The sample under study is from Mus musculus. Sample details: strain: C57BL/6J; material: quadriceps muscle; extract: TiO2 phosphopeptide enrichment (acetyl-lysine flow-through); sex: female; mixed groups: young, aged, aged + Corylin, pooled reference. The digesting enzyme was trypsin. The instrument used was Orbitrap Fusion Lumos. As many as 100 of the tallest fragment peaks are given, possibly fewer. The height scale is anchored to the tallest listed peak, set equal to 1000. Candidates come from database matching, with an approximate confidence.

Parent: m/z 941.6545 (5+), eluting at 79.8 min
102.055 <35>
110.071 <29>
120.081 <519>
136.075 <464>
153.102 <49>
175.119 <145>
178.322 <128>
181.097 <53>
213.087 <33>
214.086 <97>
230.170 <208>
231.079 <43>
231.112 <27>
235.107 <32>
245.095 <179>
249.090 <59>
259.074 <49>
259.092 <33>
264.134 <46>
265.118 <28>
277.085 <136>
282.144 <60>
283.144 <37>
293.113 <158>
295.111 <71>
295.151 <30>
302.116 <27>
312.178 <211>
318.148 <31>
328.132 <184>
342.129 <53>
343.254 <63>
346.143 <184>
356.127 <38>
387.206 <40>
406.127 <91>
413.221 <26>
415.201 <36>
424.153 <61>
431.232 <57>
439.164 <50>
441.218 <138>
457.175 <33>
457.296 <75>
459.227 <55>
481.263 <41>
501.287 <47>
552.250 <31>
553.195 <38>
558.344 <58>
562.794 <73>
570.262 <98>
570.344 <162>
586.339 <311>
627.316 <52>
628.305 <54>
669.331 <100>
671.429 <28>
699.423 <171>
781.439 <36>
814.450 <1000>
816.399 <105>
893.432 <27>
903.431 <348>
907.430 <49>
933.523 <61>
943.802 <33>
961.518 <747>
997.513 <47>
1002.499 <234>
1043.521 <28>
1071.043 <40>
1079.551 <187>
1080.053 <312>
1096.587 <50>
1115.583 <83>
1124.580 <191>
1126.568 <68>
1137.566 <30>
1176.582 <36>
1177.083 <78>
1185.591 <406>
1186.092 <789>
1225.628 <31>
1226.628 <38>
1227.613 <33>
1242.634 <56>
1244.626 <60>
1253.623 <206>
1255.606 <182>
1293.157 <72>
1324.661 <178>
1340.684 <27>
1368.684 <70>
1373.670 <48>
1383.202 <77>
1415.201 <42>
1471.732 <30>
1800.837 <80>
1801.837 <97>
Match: (tmt)-LNEIDFYEAFM(ox)EEPM(ox)TIPDK(tmt)PNSEEEIVSFVEEHR 99%
Chemical formula: C203[13C]8H317N45[15N]2O70S2; Monoisotopic mass: 4703.2341 Da; Precursor mass error: +0.4 ppm; Matched intensity: 83%; Bonds covered: 24 of 34; Protein: Calsequestrin-1 (Casq1, O09165); Protein's organism: Mus musculus; Stretches of unproven order: M11-I17, P18-D19, P21-E24
What each peak is: 102.06 -> imm E; 110.07 -> imm H; 120.08 -> imm F; 136.08 -> imm Y; 175.12 -> y1; 213.09 -> internal PD; 230.17 -> intact tag; 231.08 -> internal M(ox)T-H2O; 235.11 -> internal SF; 245.10 -> internal PM(ox); 249.09 -> internal M(ox)T; 259.07 -> internal M(ox)E-H2O; 259.09 -> internal EE; 265.12 -> internal YE-CO; 277.09 -> internal M(ox)E; 293.11 -> internal YE; 295.11 -> internal FM(ox); 295.15 -> y2-NH3; 312.18 -> y2; 328.13 -> internal PM(ox)T-H2O; 343.25 -> b1; 346.14 -> internal PM(ox)T; 406.13 -> internal M(ox)EE; 424.15 -> internal FM(ox)E; 441.22 -> y3; 457.30 -> b2; 459.23 -> internal PM(ox)TI; 552.25 -> y4-H2O; 553.20 -> internal FM(ox)EE; 558.34 -> a3; 570.26 -> y4; 570.34 -> internal PDK(tmt); 586.34 -> b3; 669.33 -> y5; 671.43 -> a4; 699.42 -> b4; 781.44 -> internal PDK(tmt)PN; 814.45 -> b5; 816.40 -> y6; 903.43 -> y7; 933.52 -> a6; 961.52 -> b6; 1002.50 -> y8; 1071.04 -> y16-NH3^2+; 1079.55 -> y16^2+; 1080.05 -> y16^2+ M+1; 1096.59 -> a7; 1115.58 -> y9; 1124.58 -> b7; 1176.58 -> y18-H2O^2+; 1177.08 -> y18-NH3^2+; 1185.59 -> y18^2+; 1186.09 -> y18^2+ M+1; 1225.63 -> a8; 1226.63 -> a8 M+1; 1244.63 -> y10; 1253.62 -> b8; 1324.66 -> b9; 1373.67 -> y11; 1471.73 -> b10; 1800.84 -> y15; 1801.84 -> y15 M+1